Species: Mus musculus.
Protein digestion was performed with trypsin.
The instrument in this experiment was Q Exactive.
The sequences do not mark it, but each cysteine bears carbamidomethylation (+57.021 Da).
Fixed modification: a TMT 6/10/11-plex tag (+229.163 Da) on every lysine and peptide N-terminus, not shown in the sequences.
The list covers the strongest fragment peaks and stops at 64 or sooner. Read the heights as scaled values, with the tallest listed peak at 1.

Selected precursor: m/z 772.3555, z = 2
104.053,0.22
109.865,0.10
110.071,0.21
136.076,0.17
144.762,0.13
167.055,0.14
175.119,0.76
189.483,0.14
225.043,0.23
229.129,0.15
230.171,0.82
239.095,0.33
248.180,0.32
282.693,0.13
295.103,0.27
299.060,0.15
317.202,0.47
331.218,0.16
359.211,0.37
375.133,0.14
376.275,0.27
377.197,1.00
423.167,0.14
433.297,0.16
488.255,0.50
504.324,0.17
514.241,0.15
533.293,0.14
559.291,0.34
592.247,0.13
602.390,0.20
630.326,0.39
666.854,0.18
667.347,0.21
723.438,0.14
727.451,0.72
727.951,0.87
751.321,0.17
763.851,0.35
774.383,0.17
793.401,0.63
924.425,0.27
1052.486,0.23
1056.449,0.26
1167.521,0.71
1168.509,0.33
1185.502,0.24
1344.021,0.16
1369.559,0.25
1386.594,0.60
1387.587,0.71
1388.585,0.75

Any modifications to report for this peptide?
No modification to report.

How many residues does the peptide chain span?
11 amino acid residues.

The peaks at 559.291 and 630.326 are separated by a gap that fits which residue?
The interval measures 71.035 and matches alanine (A), residue mass 71.037.

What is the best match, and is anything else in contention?
EEAAYMQDMAR (high)

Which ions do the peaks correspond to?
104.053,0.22 [M immonium]
109.865,0.10 [?]
110.071,0.21 [?]
136.076,0.17 [Y immonium]
144.762,0.13 [?]
167.055,0.14 [?]
175.119,0.76 [y1+]
189.483,0.14 [?]
225.043,0.23 [?]
229.129,0.15 [y2-NH3+]
230.171,0.82 [intact tag]
239.095,0.33 [?]
248.180,0.32 [?]
282.693,0.13 [?]
295.103,0.27 [?]
299.060,0.15 [?]
317.202,0.47 [?]
331.218,0.16 [a1+]
359.211,0.37 [b1+]
375.133,0.14 [internal MQD]
376.275,0.27 [?]
377.197,1.00 [y3+]
423.167,0.14 [internal YMQ]
433.297,0.16 [?]
488.255,0.50 [b2+]
504.324,0.17 [?]
514.241,0.15 [?]
533.293,0.14 [?]
559.291,0.34 [b3+]
592.247,0.13 [?]
602.390,0.20 [?]
630.326,0.39 [b4+]
666.854,0.18 [?]
667.347,0.21 [?]
723.438,0.14 [?]
727.451,0.72 [?]
727.951,0.87 [?]
751.321,0.17 [y6+]
763.851,0.35 [parent-NH3++]
774.383,0.17 [?]
793.401,0.63 [b5+]
924.425,0.27 [b6+]
1052.486,0.23 [b7+]
1056.449,0.26 [y9+]
1167.521,0.71 [b8+]
1168.509,0.33 [?]
1185.502,0.24 [y10+]
1344.021,0.16 [?]
1369.559,0.25 [?]
1386.594,0.60 [?]
1387.587,0.71 [?]
1388.585,0.75 [?]

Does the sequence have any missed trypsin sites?
No.